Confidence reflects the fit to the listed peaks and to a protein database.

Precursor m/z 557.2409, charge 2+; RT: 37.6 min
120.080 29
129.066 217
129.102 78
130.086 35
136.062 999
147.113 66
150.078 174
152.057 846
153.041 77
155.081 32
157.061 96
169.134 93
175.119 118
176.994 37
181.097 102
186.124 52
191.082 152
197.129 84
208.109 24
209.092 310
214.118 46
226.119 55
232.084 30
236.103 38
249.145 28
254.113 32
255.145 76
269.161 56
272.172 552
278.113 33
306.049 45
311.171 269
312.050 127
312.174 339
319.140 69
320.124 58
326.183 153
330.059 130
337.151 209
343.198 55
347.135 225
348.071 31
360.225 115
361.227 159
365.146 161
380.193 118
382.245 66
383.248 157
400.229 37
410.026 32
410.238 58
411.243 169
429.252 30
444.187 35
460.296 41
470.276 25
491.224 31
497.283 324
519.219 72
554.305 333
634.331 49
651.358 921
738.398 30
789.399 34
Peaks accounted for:
175.12,y1
181.10,a2
191.08,b2-H2O
209.09,b2
255.15,y2-NH3
272.17,y2
278.11,b3-H3PO4
326.18,y6^2
365.15,b4-H3PO4
380.19,int PGPQ
400.23,y3
497.28,y4
519.22,b6-H3PO4
554.31,y5
634.33,y6-NH3
651.36,y6
Best hit: (pyro)-QPS(ph)SPGPQPR
Confidence in the match: 70%
Close rivals: (pyro)-QPSS(ph)PGPQPR (30%)
The doubt is over which residue is modified.
Source protein: Alpha-1-syntrophin (Snta1, Q61234) | Measured neutral mass: 1112.467 Da

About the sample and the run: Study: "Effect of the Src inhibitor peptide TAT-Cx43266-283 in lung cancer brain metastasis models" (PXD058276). The sample analysed here came from Mus musculus. Conditions of this sample: extract: phosphopeptides (titanium dioxide enrichment). Enzymatic digestion was performed using trypsin. The peptides were measured on Q Exactive.